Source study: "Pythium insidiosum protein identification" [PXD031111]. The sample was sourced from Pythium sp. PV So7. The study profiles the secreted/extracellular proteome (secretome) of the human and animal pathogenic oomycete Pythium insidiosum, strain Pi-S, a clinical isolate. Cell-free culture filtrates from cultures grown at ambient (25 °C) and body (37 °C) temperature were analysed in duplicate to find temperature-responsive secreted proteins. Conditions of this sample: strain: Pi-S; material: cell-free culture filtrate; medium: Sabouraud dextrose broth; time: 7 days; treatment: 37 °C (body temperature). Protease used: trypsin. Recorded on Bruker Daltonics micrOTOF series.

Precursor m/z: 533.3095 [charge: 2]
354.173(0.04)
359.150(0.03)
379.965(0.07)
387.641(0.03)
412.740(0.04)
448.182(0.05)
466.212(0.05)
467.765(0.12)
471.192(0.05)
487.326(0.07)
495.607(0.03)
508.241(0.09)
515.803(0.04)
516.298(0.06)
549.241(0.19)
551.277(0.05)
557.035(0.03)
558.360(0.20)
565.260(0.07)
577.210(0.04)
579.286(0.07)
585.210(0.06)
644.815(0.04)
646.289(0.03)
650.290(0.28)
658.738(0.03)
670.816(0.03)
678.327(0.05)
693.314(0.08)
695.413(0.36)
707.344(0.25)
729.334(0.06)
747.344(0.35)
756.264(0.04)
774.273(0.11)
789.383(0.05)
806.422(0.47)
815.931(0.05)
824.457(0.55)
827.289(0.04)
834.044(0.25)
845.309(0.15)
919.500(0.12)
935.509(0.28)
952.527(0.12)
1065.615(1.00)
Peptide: LQEHAQVIK
Certainty: 0.99
Mods: none
Elemental formula: C47H80N14O14
Intensity explained: 44%
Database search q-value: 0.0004
Observed mass: 1064.604 Da
Order taken from the database: none
Ions assigned: b6^2 (354.173) | y7^2 (412.740) | y8-18^2 (467.765) | y4 (487.326) | y5 (558.360) | b5 (579.286) | y6 (695.413) | b6 (707.344) | b7-17 (789.383) | b7 (806.422) | y7 (824.457) | b8 (919.500) | y8-17 (935.509) | y8 (952.527)